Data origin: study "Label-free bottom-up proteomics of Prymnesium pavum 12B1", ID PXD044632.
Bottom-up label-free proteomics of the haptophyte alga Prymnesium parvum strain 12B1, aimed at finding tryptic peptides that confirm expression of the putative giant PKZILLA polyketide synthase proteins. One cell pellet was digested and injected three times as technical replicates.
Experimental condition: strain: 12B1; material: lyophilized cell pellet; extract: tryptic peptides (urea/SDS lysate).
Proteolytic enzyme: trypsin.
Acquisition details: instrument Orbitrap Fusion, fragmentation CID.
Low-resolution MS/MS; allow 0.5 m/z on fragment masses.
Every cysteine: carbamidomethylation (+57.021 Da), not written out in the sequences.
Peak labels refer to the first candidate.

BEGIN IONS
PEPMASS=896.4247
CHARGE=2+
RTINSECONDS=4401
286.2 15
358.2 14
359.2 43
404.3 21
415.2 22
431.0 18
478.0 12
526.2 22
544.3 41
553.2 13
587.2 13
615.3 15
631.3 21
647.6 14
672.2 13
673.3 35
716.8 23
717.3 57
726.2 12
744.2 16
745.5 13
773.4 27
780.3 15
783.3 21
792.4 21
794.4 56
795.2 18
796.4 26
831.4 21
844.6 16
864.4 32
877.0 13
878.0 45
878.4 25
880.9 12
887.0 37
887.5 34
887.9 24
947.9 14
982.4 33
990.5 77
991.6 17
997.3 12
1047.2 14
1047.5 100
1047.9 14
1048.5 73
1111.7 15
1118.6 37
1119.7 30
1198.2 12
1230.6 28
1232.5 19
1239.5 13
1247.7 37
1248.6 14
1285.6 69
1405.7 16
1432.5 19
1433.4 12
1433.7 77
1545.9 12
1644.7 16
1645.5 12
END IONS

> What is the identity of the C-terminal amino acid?
Lysine, K.

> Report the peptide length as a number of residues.
Peptide length = 16 residues.

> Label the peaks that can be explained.
y3 +PDK 359.2 | y5 +GH 553.2 | y7 +NE 796.4 | y9 +SV 982.4 | y12 +SSE 1285.6 | y13 +F 1432.5 | y13 2+ 716.8 | y14 2+ +L 773.4 | b11 1239.5 | b13 +GH 1433.7 | y8-NH3 878.4 | b7-H2O 792.4 | a13 1405.7 | precursor-H2O 2+ 887.0 | y13 13C 1433.4

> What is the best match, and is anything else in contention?
VFLFSSESVNEGHPDK (99%)

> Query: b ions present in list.
b11 and b13.

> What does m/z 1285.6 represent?
Assignment for m/z 1285.6: y12, i.e. the last 12 residues (SSESVNEGHPDK), charge 1+.

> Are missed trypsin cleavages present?
Missed sites: 0.